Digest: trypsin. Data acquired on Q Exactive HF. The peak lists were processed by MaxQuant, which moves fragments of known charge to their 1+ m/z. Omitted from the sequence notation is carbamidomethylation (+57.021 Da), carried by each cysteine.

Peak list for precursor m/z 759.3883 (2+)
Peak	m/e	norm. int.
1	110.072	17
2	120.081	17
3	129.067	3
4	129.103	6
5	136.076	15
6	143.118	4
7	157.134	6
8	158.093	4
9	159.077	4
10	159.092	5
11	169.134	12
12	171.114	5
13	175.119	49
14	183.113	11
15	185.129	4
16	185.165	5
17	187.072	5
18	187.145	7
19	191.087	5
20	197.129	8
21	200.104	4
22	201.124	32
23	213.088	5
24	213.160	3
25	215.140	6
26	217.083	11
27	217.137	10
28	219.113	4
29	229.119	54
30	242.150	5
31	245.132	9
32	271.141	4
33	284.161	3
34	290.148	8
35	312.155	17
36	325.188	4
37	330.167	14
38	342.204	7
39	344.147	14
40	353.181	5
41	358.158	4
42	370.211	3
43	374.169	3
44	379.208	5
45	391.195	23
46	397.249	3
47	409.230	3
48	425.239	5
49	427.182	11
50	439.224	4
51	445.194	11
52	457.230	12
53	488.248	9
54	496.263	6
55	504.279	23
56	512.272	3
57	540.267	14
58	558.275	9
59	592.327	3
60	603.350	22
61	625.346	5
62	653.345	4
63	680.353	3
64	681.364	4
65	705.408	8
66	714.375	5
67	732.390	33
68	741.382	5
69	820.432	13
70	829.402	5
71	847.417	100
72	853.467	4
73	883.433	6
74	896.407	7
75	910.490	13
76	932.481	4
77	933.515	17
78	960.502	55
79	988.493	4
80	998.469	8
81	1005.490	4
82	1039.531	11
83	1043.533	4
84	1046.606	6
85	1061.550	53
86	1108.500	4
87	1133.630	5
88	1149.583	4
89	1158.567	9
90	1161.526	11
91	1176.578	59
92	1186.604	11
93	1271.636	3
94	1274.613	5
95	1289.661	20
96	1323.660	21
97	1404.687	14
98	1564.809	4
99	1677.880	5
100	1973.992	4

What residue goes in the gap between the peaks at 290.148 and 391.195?
Measured gap 101.047 versus residue mass 101.048: a match to threonine (T).

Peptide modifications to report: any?
No, none.

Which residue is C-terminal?
R (arginine).

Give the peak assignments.
| m/z | ion |
|---|---|
| 847.417 | y_7 |
| 1176.578 | y_10 |
| 960.502 | y_8 |
| 229.119 | b_2 |
| 1061.550 | y_9 |
| 175.119 | y_1 |
| 732.390 | y_6 |
| 201.124 | a_2 |
| 391.195 | y_3 |
| 504.279 | y_4 |
| 603.350 | y_5 |
| 1289.661 | y_11 |
| 312.155 | int(LDT-H2O) |
| 330.167 | int(LDT) |
| 540.267 | b_5-H2O |
| 344.147 | int(DLD) |
| 1404.687 | y_12 |
| 457.230 | b_4 |
| 445.194 | int(DLDT) |
| 217.083 | int(DT) |
| 558.275 | b_5 |
| 1158.567 | y_10-H2O |
| 290.148 | y_2 |
| 197.129 | int(TI-H2O) |
| 342.204 | b_3 |
| 187.145 | int(TI-CO) |
| 215.140 | int(TI) |
| 185.165 | int(VI-CO) |
| 829.402 | y_7-H2O |
| 714.375 | y_6-H2O |
| 158.093 | y_1-NH3 |
| 439.224 | b_4-H2O |
| 1043.533 | y_9-H2O |
| 213.160 | int(VI) |
| 374.169 | y_3-NH3 |

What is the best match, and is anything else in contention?
LDLDTIDEVITDR (0.99)

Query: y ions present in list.
y1, y2, y3, y4, y5, y6, y7, y8, y9, y10, y11 and y12.

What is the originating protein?
cysteine desulfurase (csd, A0ABY3Z8R4), residues 162 to 174.

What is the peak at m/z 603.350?
It is y_5 at m/z 603.350: the last 5 residues (VITDR), charge 1+.

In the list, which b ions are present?
b2, b3, b4 and b5.